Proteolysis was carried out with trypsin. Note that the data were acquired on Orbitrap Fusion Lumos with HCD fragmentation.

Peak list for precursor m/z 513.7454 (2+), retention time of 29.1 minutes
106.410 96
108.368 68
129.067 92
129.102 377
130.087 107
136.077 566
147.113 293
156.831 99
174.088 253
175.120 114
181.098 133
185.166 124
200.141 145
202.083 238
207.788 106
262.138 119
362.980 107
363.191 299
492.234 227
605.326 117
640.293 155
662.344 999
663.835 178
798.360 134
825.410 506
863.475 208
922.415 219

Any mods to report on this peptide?
No, none.

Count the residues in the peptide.
9 residues long.

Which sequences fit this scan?
NSYGIETDK, high

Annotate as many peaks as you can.
ion	m/z
y1-H2O+	129.102
y1-NH3+	130.087
Y immonium	136.077
y1+	147.113
a2+	174.088
b2+	202.083
y2+	262.138
y3+	363.191
y4+	492.234
y5+	605.326
y6+	662.344
y7+	825.410

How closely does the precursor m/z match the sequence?
From the calculated m/z, 513.7406, an error of +9.4 ppm follows.

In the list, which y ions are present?
y1, y2, y3, y4, y5, y6 and y7.